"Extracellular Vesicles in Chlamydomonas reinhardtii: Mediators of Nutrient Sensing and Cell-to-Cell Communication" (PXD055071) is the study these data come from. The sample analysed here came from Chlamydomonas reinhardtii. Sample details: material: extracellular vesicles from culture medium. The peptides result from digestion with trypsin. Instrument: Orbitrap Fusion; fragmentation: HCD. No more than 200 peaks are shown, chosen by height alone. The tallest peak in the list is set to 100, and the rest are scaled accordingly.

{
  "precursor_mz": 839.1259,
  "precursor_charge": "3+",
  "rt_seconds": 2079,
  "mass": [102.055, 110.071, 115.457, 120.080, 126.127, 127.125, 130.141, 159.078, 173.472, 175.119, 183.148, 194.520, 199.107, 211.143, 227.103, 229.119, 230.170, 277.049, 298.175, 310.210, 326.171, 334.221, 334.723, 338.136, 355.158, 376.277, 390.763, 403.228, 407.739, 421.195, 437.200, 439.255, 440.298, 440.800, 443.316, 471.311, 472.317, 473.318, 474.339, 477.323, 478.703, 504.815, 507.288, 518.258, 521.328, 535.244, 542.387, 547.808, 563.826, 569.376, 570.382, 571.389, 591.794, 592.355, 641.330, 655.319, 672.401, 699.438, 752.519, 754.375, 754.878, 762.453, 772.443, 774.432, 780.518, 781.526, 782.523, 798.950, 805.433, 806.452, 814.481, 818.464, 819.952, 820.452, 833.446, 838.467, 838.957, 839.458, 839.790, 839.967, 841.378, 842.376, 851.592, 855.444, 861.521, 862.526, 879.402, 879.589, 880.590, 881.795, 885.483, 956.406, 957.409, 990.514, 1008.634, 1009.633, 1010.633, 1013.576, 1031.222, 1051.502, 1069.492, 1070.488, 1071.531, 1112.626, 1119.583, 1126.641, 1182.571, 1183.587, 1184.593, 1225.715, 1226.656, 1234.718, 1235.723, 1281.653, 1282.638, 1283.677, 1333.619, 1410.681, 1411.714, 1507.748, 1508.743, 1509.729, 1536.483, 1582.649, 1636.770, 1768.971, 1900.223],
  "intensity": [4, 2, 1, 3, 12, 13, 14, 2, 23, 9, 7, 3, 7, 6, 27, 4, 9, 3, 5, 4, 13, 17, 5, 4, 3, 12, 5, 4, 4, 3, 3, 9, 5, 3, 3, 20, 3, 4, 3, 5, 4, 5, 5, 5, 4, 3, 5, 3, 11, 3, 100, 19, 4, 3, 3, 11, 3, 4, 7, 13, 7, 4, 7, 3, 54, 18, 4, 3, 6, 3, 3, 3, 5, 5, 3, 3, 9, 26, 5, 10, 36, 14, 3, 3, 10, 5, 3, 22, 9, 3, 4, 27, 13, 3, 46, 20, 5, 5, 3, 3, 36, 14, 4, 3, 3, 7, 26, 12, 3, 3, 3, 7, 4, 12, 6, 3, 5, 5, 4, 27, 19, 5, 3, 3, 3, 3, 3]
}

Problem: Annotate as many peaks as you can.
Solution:
570.382: b4
780.518: b6
1008.634: b8
1069.492: y9
841.378: y7
956.406: y8
1507.748: y13
227.103: int(EP)
1182.571: y10
879.589: b7
471.311: b3
1009.633: b8+i
1508.743: y13+i
571.389: b4+i
781.526: b6+i
130.141: tag reporter
1070.488: y9+i
842.376: y7+i
957.409: y8+i
326.171: int(VEP)
127.125: tag reporter
754.375: y13^2
1281.653: y11
126.127: tag reporter
655.319: y5
230.170: whole tag
439.255: int(PIVE)
175.119: y1
880.590: b7+i
752.519: a6
183.148: int(PI-CO)
1234.718: b10
199.107: int(EP-CO)
754.878: y13^2+i
211.143: int(PI)
518.258: y4
542.387: a4
1410.681: y12
1010.633: b8+2i
1235.723: b10+i
102.055: immonium E
229.119: int(VE)
403.228: y3
591.794: y10^2
310.210: int(LVP)
478.703: y8^2
782.523: b6+2i
421.195: y7^2
535.244: y9^2
443.316: a3
851.592: a7
641.330: y11^2
472.317: b3+i
833.446: parent-NH3^3
1636.770: y14
110.071: immonium H

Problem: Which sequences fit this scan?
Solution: (tmt)-AGLVPIVEPEVLLDGEHDIDR (very high)

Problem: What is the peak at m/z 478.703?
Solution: Identity of m/z 478.703: y8^2 - the last 8 residues (DGEHDIDR), charge 2+.